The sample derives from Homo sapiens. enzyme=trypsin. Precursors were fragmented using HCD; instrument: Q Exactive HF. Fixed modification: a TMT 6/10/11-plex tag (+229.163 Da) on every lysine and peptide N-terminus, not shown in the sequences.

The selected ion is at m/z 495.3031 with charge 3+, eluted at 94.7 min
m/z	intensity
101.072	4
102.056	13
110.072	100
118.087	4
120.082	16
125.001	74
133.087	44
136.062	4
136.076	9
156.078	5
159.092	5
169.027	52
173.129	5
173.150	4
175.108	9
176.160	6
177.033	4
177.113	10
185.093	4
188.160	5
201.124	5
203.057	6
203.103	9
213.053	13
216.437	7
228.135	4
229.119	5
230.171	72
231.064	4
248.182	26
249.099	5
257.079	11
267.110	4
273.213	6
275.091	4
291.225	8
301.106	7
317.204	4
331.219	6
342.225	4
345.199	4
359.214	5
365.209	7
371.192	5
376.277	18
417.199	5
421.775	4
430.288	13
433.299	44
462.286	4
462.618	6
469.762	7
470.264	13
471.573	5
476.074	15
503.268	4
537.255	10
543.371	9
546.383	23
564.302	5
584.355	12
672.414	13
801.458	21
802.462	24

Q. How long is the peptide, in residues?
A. Residue count: 9.

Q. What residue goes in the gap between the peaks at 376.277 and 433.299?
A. The difference is 57.022, which corresponds to glycine (G), residue mass 57.021.

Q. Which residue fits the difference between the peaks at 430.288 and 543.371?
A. Gap 113.083: leucine or isoleucine (L/I), residue mass 113.084.

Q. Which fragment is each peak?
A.
102.06	immonium E
110.07	immonium H
230.17	whole tag
331.22	b1
342.23	y4++
376.28	y1
430.29	b2
433.30	y2
469.76	b6++
543.37	b3
546.38	y3
672.41	b4
801.46	b5

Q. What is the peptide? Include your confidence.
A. TVIEEHLGK (0.99)

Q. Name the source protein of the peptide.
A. Ribosomal protein uL30-like (RPL7L1, Q6DKI1), residues 180 to 188.